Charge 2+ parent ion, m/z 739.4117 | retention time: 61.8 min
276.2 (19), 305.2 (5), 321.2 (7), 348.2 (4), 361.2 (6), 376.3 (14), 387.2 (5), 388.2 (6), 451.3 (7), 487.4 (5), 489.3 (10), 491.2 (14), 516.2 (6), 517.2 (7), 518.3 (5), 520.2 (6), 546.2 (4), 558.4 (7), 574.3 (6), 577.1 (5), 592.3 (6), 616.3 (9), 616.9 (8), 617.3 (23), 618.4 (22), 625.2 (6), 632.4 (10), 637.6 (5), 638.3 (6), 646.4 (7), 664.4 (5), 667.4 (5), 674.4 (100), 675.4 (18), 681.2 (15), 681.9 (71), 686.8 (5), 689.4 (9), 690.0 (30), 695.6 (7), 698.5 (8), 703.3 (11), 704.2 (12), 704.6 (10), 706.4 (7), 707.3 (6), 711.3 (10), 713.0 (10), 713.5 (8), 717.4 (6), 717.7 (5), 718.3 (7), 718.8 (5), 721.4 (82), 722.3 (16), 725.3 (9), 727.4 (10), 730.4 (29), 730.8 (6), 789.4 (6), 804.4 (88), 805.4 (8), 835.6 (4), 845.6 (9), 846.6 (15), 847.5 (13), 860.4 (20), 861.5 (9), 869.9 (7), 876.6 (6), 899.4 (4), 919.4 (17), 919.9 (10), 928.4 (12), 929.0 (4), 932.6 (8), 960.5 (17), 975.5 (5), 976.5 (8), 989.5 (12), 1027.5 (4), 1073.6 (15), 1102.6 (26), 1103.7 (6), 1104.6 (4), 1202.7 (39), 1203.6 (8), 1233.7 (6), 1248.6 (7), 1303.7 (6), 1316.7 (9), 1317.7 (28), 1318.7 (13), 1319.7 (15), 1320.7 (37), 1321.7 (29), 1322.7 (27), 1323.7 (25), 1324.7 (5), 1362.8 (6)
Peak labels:
276.2  y2
348.2  a1
376.3  b1
387.2  y3-H2O
388.2  y3-NH3
489.3  b2
518.3  y4
617.3  y5
618.4  b3
674.4  y6
675.4  y6 iso1
689.4  b4
730.4  p-H2O 2+
789.4  y7
804.4  b5
805.4  b5 iso1
860.4  y8
932.6  a7
960.5  b7
989.5  y9
1073.6  b8
1102.6  y10
1103.7  y10 iso1
1202.7  b9
1203.6  b9 iso1
1303.7  b10
Hits:
- [+304.2071]-ALEADGVIETR 99%
Mods: a TMTpro tag on the N-terminus
Calculated mass: 1476.8109 Da
Bond coverage: 10 of 10
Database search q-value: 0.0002
Protein match: Transcriptional regulator, GntR family (KY5_1603c, A0A291Q4H2)
Protein positions: 61-71
Organism: Streptomyces formicae
Observed mass: 1476.809 Da
Order not fixed by the main ion series: none

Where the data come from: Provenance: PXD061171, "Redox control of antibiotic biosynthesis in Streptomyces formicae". Sample from Streptomyces formicae. Sample conditions: material: whole-cell biomass; medium: SFM agar; time: 5 days growth. Proteins were subjected to digestion with trypsin. Spectra were recorded on Orbitrap Eclipse using CID fragmentation. MS2 resolution: low (0.5 m/z tolerance).